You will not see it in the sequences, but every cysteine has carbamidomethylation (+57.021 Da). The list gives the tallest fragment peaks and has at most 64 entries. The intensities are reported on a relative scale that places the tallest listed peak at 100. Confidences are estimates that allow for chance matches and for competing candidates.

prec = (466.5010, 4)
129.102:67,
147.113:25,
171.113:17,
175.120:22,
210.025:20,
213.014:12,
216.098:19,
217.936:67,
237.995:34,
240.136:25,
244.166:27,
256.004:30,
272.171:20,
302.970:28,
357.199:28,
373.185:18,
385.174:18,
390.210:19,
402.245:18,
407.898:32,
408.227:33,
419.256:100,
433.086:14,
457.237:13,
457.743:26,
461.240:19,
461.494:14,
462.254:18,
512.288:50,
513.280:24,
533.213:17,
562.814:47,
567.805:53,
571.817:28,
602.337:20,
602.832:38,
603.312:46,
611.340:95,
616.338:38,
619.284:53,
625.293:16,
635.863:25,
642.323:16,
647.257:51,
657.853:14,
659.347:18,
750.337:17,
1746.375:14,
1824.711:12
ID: KQQQEPTGEPSPKRPR [0.90]
Mods: none; Calculated monoisotopic mass: 1861.9759 Da; Mass error: -0.5 ppm; Explained intensity: 35%; Bonds covered: 7 of 15; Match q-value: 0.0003; Source protein: High mobility group protein HMGI-C (HMGA2, P52926); Position in protein: 34-49; Protein's organism: Homo sapiens; Observed mass: 1861.975 Da
Fragment ions: 175.120 is y1; 272.171 is y2; 419.256 is y7²⁺; 512.288 is y9²⁺; 562.814 is y10²⁺; 611.340 is y11²⁺; 407.898 is y11³⁺; 513.280 is b4; 642.323 is b5; 602.337 is y11-H2O²⁺; 602.832 is y11-NH3²⁺; 240.136 is b2-NH3; 625.293 is b5-NH3; 385.174 is int EPTG
Likely also present: RSECNMCNTPK/3 at m/z 466.20, with 147.113 is y1; 244.166 is y2; 373.185 is b3; 533.213 is b4; 619.284 is y5; 647.257 is b5

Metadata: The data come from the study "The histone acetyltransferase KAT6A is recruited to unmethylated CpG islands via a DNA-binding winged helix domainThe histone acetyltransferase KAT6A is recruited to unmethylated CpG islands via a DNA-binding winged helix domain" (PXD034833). In terms of species, the sample is from Homo sapiens. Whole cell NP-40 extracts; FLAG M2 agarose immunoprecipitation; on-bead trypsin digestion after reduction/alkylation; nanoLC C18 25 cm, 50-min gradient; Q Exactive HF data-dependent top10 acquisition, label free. Experimental condition: strain: HEK293; material: cells; extract: FLAG immunoprecipitation. The proteins underwent trypsin digestion. Data were collected with HCD fragmentation on Q Exactive HF.